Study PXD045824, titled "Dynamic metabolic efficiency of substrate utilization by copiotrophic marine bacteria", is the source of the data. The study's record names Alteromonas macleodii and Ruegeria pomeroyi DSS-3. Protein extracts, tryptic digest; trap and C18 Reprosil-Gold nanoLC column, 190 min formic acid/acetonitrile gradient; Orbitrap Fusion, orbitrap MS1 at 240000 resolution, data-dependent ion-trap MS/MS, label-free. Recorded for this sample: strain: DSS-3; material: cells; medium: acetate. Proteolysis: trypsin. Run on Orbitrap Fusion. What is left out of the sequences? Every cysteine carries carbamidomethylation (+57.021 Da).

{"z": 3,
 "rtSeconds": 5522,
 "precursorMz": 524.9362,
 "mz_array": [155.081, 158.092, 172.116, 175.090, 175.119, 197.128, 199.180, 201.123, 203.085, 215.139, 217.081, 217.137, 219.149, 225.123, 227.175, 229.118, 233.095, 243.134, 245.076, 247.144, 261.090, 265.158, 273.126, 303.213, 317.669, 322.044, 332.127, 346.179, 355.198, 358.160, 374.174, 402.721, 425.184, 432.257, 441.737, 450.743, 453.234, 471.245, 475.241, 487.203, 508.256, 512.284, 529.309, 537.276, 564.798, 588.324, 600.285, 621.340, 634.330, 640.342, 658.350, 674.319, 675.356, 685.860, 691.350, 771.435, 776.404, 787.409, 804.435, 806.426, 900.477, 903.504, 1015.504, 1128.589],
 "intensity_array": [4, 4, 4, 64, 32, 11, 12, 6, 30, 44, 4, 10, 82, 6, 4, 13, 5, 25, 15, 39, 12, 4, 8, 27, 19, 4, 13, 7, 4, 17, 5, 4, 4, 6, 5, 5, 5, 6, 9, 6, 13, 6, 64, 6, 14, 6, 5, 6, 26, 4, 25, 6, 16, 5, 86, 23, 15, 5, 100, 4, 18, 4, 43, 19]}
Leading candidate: AMEIIDELEPEKR
Confidence: 99%
Next best: none
Mods: none
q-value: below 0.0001
Protein: Anthranilate synthase component 1 (trpE, Q5LRI2)
Position in protein: 415-427
Annotated peaks:
- 175.119: y1
- 303.213: y2
- 432.257: y3
- 529.309: y4
- 265.158: y4^2+
- 658.350: y5
- 771.435: y6
- 900.477: y7
- 450.743: y7^2+
- 1015.504: y8
- 508.256: y8^2+
- 1128.589: y9
- 564.798: y9^2+
- 621.340: y10^2+
- 685.860: y11^2+
- 203.085: b2
- 332.127: b3
- 158.092: y1-17
- 512.284: y4-17
- 640.342: y5-18
- 441.737: y7-18^2+
- 175.090: a2
- 355.198: int PEK
- 358.160: int IDE
- 374.174: int MEI
- 471.245: int EIID
- 487.203: int DELE
Likely also present: FVIGPNTFR/2 at m/z 525.79, with b2 247.144, y4 537.276, y5 634.330, y6 691.350, y7 804.435, y8 903.504